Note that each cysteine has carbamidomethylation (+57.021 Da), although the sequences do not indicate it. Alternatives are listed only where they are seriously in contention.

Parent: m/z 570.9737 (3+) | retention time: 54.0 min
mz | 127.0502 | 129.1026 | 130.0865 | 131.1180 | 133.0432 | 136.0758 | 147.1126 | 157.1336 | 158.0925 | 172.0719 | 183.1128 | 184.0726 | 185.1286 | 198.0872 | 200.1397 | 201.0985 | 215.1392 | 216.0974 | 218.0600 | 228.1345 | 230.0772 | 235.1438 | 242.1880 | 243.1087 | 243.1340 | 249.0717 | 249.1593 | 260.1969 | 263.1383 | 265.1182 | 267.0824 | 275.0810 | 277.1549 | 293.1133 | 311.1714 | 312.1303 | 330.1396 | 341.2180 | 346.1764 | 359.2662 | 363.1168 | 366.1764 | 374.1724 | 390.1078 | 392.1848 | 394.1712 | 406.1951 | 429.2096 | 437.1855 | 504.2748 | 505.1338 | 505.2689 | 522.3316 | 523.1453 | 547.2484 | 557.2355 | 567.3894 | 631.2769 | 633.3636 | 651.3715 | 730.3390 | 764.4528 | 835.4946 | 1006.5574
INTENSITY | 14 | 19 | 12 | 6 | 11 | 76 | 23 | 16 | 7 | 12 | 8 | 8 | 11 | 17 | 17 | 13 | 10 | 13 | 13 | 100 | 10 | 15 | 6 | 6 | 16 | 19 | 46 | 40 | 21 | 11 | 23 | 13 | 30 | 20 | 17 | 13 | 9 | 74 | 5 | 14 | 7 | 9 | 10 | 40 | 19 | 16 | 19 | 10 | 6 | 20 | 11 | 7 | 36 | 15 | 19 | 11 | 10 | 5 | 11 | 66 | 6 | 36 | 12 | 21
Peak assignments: y1 at 147.1126, y2 at 260.1969, y3 at 359.2662, y4 at 522.3316, y5 at 651.3715, y6 at 764.4528, y7 at 835.4946, y9 at 1006.5574, b4 at 330.1396, b5 at 429.2096, y1-H2O at 129.1026, y1-NH3 at 130.0865, y2-H2O at 242.1880, y5-H2O at 633.3636, b3-H2O at 184.0726, b4-H2O at 312.1303, int(GNA) at 243.1087, int(EYV-H2O) at 374.1724, int(EYV) at 392.1848, int(LEY) at 406.1951, int(LEYV) at 505.2689, imm(Y) at 136.0758
Candidate: GGSQVYIGNALEYVLK, 0.99
Modifications: none
Calculated monoisotopic mass: 1709.8988 Da
Share of listed intensity explained: 38%
Backbone bonds with an ion: 10 of 15
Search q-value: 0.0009
Source protein: Collagen alpha-3(VI) chain (Col6a3, E9PWQ3)
Residues: 1303-1318
Measured neutral mass: 1709.899 Da
Order not fixed by the main ion series: G1-Q4, Y6-I7, G8-N9

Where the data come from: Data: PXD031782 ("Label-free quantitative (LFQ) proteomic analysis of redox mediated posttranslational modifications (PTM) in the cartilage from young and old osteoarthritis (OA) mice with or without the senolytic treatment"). Organism of origin: Mus musculus. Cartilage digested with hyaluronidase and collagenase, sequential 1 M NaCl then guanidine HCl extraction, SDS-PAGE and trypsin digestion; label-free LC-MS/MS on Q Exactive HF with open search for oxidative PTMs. Sample conditions: strain: C57BL/6; material: knee joint cartilage; health: osteoarthritis (anterior cruciate ligament transection). Proteins were proteolysed with trypsin. The instrument in this experiment was Q Exactive HF.